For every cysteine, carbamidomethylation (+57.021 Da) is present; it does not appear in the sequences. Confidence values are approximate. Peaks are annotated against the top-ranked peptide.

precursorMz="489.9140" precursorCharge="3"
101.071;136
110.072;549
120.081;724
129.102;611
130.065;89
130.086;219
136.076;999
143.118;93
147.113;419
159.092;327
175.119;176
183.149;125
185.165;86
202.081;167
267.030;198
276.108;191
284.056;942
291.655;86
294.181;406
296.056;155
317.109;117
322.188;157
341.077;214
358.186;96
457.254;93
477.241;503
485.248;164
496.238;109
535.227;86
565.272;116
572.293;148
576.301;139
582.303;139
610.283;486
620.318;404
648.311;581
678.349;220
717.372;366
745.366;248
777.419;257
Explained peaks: 110.07 (H immonium), 120.08 (F immonium), 129.10 (y(1)-H2O), 130.09 (y(1)-NH3), 136.08 (Y immonium), 147.11 (y(1)), 202.08 (int NS), 294.18 (y(2)), 317.11 (int NSD), 322.19 (b(3)), 457.25 (a(4)), 485.25 (b(4)), 496.24 (y(4)), 535.23 (int AHYY), 610.28 (y(5)), 620.32 (a(5)), 648.31 (b(5)), 717.37 (a(6)), 745.37 (b(6))
Match: LAHYYPINSDFK [0.99]
Modifications: none; Share of listed intensity explained: 61%; Cleavages seen: 8 of 11; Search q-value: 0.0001; Protein match: Solute carrier family 4 member 4a isoform X1 (slc4a4a, A0AC58JKC2); Residues: 678-689; Species: Danio rerio; Order not fixed by the main ion series: L1-H3, S9-D10

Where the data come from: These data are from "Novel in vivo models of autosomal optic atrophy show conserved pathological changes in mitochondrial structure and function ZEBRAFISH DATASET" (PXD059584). This one is from Danio rerio. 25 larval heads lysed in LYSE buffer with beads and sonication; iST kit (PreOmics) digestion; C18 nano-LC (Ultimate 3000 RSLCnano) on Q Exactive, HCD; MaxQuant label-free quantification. Recorded for this sample: material: larval heads. Cleaved with trypsin. Acquisition instrument: Q Exactive. The peak lists were processed by MaxQuant, which moves fragments of known charge to their 1+ m/z.